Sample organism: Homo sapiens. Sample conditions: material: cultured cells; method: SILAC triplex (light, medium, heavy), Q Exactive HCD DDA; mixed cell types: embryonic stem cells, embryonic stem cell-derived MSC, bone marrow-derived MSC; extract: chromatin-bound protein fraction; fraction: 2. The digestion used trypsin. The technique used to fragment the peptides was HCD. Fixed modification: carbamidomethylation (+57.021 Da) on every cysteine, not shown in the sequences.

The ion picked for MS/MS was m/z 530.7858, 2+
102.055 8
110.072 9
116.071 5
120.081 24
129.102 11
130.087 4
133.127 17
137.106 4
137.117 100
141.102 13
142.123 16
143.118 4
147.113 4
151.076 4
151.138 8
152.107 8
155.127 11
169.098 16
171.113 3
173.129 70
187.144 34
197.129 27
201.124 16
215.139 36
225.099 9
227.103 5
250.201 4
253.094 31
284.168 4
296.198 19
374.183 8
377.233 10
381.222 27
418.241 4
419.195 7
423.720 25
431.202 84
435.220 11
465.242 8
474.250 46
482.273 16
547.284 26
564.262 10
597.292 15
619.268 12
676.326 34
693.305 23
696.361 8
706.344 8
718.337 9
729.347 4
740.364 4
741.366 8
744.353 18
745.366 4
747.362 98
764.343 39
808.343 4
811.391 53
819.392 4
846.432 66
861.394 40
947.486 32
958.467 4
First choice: LTVAEERDK
ID confidence: 99%
Calculated monoisotopic mass: 1059.5560 Da; Precursor mass error: +1.0 ppm; Explained intensity: 35%; Backbone bonds with an ion: 7 of 8
Peak assignments: 747.362 [y6]; 846.432 [y7]; 215.139 [b2]; 676.326 [y5]; 187.144 [a2]; 947.486 [y8]; 197.129 [b2-H2O]; 547.284 [y4]; 423.720 [y7++]; 296.198 [b3-H2O]; 129.102 [y1-H2O]; 102.055 [imm. E]; 465.242 [y8-H2O++]; 374.183 [y6++]; 418.241 [y3]; 130.087 [y1-NH3]; 729.347 [y6-H2O]; 147.113 [y1]